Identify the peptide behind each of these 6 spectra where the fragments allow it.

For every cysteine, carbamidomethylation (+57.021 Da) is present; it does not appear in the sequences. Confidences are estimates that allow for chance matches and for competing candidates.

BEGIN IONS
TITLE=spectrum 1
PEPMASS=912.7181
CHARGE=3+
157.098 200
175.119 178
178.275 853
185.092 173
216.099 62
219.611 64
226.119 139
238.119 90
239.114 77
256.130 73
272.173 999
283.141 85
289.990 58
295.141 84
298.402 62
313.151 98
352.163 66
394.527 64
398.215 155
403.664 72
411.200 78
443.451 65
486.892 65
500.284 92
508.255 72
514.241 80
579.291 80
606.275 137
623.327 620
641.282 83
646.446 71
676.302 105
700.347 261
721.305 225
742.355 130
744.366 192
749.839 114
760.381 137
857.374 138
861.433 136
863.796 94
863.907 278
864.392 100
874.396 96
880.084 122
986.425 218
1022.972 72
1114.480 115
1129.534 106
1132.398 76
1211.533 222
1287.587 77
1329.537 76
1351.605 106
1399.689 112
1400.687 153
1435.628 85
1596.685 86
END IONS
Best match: KNEKAEENTDQAS(ph)PQEDYAGFER
Chance of being right: 0.98
Calculated mass: 2735.1348 Da; Neutral mass: 2735.132 Da
Matched peaks: [(175.119, "y(1)"), (226.119, "y(3)(2+)"), (500.284, "b(4)"), (508.255, "y(4)"), (514.241, "b(9)-17(2+)"), (579.291, "y(5)"), (606.275, "y(10)(2+)"), (676.302, "y(12)-98(2+)"), (742.355, "y(6)"), (857.374, "y(7)"), (986.425, "y(8)"), (1114.480, "y(9)"), (1211.533, "y(10)"), (1287.587, "b(11)"), (1351.605, "y(12)-98")]

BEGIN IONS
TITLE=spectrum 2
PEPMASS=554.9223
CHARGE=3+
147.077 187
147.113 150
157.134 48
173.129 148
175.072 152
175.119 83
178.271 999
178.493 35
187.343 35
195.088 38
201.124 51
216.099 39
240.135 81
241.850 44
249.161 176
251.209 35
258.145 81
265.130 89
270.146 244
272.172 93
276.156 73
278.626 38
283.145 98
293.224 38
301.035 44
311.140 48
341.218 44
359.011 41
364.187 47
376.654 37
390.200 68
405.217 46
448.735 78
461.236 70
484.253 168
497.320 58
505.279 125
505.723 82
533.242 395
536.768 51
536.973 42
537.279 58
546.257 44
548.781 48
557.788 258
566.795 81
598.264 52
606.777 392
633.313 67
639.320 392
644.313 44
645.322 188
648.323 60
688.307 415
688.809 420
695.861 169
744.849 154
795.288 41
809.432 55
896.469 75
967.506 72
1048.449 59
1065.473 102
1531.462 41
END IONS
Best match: SSLYFPRS(ph)PSANEK
Chance of being right: 0.95
Calculated mass: 1661.7451 Da; Neutral mass: 1661.745 Da
Matched peaks: [(147.077, "a(2)"), (147.113, "y(1)"), (173.129, "int(SL-28)"), (175.072, "b(2)"), (201.124, "int(SL)"), (258.145, "y(2)-18"), (270.146, "b(3)-18"), (276.156, "y(2)"), (283.145, "int(YF-28)"), (311.140, "int(YF)"), (364.187, "int(SLY)"), (390.200, "y(3)"), (461.236, "y(4)"), (484.253, "y(9)-98(2+)"), (533.242, "y(9)(2+)"), (557.788, "y(10)-98(2+)"), (606.777, "y(10)(2+)"), (639.320, "y(11)-98(2+)"), (645.322, "y(6)"), (688.307, "y(11)(2+)"), (688.809, "y(11)(2+) M+1"), (695.861, "y(12)-98(2+)"), (744.849, "y(12)(2+)"), (795.288, "y(7)-17"), (967.506, "y(9)-98"), (1048.449, "y(9)-17"), (1065.473, "y(9)")]

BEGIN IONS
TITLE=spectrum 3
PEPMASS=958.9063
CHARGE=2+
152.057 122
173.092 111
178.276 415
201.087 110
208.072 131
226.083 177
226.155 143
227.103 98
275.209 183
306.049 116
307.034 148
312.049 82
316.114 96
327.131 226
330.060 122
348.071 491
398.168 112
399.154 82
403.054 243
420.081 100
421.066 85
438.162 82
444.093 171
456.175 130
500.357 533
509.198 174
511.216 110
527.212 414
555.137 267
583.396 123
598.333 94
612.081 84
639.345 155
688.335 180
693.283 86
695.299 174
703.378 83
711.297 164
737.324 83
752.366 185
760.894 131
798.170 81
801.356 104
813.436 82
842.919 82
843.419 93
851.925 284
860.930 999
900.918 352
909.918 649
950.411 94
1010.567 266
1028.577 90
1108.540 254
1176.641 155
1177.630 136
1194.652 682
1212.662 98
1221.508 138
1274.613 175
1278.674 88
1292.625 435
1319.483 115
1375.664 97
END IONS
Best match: AEDGAT(ph)PSPSNET(ph)PKKK
Chance of being right: 0.95
Calculated mass: 1915.7966 Da; Neutral mass: 1915.798 Da
Matched peaks: [(173.092, "a(2)"), (201.087, "b(2)"), (226.155, "int(PK)"), (275.209, "y(2)"), (316.114, "b(3)"), (500.357, "y(4)"), (527.212, "b(6)-98"), (583.396, "y(5)-98"), (688.335, "y(12)-98(2+)"), (711.297, "b(8)-98"), (737.324, "y(12)(2+)"), (752.366, "y(14)-98(2+)"), (801.356, "y(14)(2+)"), (909.918, "precursor-98(2+)"), (1010.567, "y(9)-98"), (1108.540, "y(9)"), (1194.652, "y(11)-98"), (1274.613, "y(11)-18"), (1292.625, "y(11)"), (1319.483, "b(13)-98"), (1375.664, "y(12)-98")]

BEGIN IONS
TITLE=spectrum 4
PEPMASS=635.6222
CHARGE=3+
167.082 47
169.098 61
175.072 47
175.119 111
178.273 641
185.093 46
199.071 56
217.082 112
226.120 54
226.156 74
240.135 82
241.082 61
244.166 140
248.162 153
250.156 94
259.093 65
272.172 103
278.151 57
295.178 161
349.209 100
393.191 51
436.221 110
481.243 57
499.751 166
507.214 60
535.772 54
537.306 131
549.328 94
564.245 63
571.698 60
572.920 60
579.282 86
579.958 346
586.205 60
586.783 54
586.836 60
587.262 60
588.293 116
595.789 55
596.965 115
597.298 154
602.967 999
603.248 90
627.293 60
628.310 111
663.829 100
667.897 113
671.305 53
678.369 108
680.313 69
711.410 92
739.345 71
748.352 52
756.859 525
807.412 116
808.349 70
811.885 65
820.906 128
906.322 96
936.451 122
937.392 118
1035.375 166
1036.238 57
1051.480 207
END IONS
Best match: S(ph)PKGEFKDEEETVTTK
Chance of being right: 0.99
Calculated mass: 1903.8452 Da; Neutral mass: 1903.845 Da
Matched peaks: [(167.082, "b(2)-98"), (226.156, "int(PK)"), (241.082, "int(EE-18)"), (248.162, "y(2)"), (259.093, "int(EE)"), (295.178, "b(3)-98"), (349.209, "y(3)"), (436.221, "b(8)-98(2+)"), (481.243, "b(5)-98"), (549.328, "y(5)"), (579.958, "y(15)(3+)"), (602.967, "precursor-98(3+)"), (628.310, "b(6)-98"), (663.829, "y(11)(2+)"), (678.369, "y(6)"), (680.313, "b(12)-98(2+)"), (748.352, "y(13)-17(2+)"), (756.859, "y(13)(2+)"), (807.412, "y(7)"), (820.906, "y(14)(2+)"), (936.451, "y(8)"), (1051.480, "y(9)")]

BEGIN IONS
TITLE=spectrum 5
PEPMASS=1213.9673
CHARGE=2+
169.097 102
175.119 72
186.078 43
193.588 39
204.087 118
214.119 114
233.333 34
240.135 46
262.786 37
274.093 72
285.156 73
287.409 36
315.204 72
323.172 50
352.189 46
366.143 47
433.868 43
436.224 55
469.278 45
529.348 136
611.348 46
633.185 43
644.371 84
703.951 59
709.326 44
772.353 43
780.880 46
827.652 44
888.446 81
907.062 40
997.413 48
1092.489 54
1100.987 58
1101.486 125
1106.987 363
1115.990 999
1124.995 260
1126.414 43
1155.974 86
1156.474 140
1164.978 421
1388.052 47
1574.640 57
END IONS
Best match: unassigned
Neutral mass: 2425.920 Da

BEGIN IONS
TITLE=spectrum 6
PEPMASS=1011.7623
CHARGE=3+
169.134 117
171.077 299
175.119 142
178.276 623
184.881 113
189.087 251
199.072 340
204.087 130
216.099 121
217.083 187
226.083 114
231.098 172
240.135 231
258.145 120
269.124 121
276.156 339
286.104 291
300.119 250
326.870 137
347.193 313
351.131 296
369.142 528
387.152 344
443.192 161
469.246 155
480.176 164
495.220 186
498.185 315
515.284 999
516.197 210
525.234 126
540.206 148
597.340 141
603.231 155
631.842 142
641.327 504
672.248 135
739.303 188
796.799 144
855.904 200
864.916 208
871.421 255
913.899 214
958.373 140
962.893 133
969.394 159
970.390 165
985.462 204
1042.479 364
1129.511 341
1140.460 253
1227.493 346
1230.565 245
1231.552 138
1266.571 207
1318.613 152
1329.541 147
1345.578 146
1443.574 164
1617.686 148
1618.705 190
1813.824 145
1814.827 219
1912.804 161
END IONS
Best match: no reliable match
Neutral mass: 3032.265 Da

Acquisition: Organisms in this study: Saccharomyces cerevisiae and Homo sapiens. The study asks how TORC1 controls dormant ribosomes held by the preservation factor Stm1 under rapamycin or nitrogen starvation, and whether TORC1 phosphorylates Stm1 on re-feeding; the mammalian ortholog SERBP1 is also studied. MS/MS acquired on Orbitrap Fusion Lumos.